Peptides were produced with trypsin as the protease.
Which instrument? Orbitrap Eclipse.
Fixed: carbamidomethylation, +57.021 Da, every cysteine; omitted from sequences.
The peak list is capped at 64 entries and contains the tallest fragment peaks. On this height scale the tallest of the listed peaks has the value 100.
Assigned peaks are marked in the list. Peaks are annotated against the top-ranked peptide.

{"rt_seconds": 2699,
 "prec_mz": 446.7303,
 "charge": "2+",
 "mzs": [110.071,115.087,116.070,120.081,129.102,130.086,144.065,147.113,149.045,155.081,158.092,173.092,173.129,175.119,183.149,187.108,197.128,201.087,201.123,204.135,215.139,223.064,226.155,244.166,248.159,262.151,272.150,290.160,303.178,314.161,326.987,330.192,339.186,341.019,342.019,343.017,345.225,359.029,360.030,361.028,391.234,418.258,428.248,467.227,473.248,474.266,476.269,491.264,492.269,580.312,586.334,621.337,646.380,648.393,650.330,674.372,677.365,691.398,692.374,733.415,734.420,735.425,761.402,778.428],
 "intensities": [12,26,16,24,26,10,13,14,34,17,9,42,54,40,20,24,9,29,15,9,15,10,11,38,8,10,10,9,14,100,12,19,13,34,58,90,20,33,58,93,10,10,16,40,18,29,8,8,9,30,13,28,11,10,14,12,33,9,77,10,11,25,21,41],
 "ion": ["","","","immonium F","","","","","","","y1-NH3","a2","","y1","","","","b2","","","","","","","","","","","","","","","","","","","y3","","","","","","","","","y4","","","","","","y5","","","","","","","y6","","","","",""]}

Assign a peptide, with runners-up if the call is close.
AEAFEAVR (confidence 99%)